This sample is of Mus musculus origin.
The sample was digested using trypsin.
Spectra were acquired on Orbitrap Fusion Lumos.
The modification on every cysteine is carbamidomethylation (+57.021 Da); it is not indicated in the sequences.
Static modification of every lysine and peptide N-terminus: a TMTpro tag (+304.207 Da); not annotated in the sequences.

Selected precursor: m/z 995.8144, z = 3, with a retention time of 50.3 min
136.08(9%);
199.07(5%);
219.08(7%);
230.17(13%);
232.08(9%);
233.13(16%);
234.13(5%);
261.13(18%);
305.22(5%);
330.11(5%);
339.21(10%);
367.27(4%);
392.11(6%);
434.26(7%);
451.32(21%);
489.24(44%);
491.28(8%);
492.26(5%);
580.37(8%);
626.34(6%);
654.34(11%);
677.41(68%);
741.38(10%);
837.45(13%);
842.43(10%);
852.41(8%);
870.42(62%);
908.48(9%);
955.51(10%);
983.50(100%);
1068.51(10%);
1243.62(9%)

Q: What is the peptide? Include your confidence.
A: EGYSELPYLDMESVCACPEK
Reliability: 0.99

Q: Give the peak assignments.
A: 136.08: immonium Y | 232.08: internal CA | 233.13: internal PY-CO | 234.13: internal PY-CO+i | 261.13: internal PY | 305.22: cleaved tag | 339.21: y3^2 | 434.26: b1 | 451.32: y1 | 489.24: internal PYLD | 491.28: b2 | 580.37: y2 | 626.34: a3 | 654.34: b3 | 677.41: y3 | 741.38: b4 | 837.45: y4 | 842.43: a5 | 852.41: b5-H2O | 870.42: b5 | 908.48: y5 | 955.51: a6 | 983.50: b6 | 1068.51: y6 | 1243.62: b8